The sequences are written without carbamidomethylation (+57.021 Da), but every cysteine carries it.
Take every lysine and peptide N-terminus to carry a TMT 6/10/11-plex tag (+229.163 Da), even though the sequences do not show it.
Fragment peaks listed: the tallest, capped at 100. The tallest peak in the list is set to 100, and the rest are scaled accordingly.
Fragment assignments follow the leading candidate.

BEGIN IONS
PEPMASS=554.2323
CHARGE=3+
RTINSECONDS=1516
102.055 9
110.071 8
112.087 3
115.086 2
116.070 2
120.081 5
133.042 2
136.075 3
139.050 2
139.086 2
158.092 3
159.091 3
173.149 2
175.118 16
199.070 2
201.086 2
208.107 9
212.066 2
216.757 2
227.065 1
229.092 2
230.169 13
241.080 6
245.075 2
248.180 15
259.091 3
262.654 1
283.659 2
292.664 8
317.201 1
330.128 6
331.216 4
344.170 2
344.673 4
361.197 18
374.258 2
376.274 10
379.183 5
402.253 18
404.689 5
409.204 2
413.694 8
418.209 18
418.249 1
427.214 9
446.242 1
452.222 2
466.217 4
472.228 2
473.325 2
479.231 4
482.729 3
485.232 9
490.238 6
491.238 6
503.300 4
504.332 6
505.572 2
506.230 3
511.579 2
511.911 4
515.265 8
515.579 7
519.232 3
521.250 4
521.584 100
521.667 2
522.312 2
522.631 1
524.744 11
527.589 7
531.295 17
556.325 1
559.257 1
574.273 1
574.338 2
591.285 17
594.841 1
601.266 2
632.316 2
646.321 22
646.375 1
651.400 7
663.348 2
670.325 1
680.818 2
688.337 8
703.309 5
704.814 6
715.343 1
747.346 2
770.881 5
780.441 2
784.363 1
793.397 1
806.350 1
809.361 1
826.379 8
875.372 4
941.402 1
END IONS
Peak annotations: 102.055 imm(E), 112.087 imm(R-NH3), 133.042 imm(C(cam)), 158.092 y1-NH3+, 159.091 imm(W), 175.118 y1+, 201.086 AE internal, 227.065 ED-H2O internal, 230.169 whole tag, 245.075 ED internal, 331.216 b1+, 344.170 y2-NH3+, 344.673 y5++, 361.197 y2+, 374.258 a2+, 379.183 y6-H3PO4++, 402.253 b2+, 472.228 y3-H2O+, 490.238 y3+, 503.300 a3+, 531.295 b3+, 591.285 y4+, 646.321 b4+, 670.325 y5-H2O+, 688.337 y5+, 806.350 b5+, 875.372 b6-H3PO4+
Putative peptide: TAEDCS(ph)PTEWR
Estimated confidence: firm
Modifications: phosphorylation on S6; Chemical formula: C63[13C]4H103N17[15N]O27PS; Monoisotopic mass: 1659.6803 Da; Mass error: -3.1 ppm; Intensity explained: 33%; Bonds covered: 10 of 10; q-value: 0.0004; Residues the ladder does not order: none

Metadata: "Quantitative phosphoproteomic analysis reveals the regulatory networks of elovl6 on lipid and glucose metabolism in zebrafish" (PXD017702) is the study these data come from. The sample analysed here came from Danio rerio. Sample details: material: liver; extract: IMAC phosphopeptide enrichment; tmt mix: wild type and elovl6 knockout livers. Digested with trypsin. The spectra come from Q Exactive Plus, and fragmentation was by HCD.